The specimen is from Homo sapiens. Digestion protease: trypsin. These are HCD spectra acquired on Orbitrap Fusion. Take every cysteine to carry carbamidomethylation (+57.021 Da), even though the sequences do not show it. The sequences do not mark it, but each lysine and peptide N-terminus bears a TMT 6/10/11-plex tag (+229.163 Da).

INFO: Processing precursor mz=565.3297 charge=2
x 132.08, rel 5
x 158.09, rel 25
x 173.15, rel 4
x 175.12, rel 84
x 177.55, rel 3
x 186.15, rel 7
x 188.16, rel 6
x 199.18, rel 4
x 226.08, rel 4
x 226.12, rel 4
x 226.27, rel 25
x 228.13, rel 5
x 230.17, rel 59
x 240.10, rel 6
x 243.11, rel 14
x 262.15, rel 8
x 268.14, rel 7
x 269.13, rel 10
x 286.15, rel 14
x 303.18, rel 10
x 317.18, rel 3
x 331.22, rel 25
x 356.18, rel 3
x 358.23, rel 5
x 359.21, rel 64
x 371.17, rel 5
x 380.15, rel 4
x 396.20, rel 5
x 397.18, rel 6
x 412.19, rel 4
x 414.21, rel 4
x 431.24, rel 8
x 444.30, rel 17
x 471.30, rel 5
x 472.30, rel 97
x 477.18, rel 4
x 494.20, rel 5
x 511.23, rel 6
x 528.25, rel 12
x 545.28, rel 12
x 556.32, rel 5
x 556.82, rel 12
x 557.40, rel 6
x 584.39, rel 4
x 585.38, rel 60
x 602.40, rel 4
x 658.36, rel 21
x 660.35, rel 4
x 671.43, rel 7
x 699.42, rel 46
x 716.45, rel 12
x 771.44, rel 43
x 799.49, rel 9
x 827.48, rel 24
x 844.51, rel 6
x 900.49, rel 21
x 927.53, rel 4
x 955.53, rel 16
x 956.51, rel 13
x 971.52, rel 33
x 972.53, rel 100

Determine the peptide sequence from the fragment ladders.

Converting the precursor at m/z 565.3297 (2+) to neutral mass gives 1128.645 Da.

Here is the y series, read from the C-terminus and starting from water plus a proton (19.018):
y1 175.12: +156.10 = R
y2 303.18: +128.06 = Q
y3 431.24: +128.06 = Q
y4 545.28: +114.04 = N
y5 658.36: +113.08 = L/I
y6 771.44: +113.08 = L/I
Gap between the last y ion and the whole peptide (MH+): 358.21 = E with the terminal +229.16

For the b series, read from the N-terminus and start from a proton (1.007):
b1 359.21: +358.20 = E with the terminal +229.16
b2 472.30: +113.09 = L/I
b3 585.38: +113.08 = L/I
b4 699.42: +114.04 = N
b5 827.48: +128.06 = Q
b6 955.53: +128.05 = Q
From the last b ion to the whole peptide (MH+ - H2O): 156.11 = R

The sequence assigned to this spectrum is EIINQQR, and its computed mass is 1128.645 Da. Note that the steps do not separate L from I.

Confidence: 0.99
Explained peaks: 175.12: y1+, 303.18: y2+, 431.24: y3+, 545.28: y4+, 658.36: y5+, 771.44: y6+, 359.21: b1+, 472.30: b2+, 585.38: b3+, 699.42: b4+, 827.48: b5+, 955.53: b6+, 158.09: y1-NH3+, 286.15: y2-NH3+, 414.21: y3-NH3+, 528.25: y4-NH3+, 331.22: a1+, 444.30: a2+, 671.43: a4+, 799.49: a5+, 556.32: precursor-H2O++, 556.82: precursor-NH3++, 228.13: int. IN, 243.11: int. NQ, 371.17: int. NQQ, 230.17: intact tag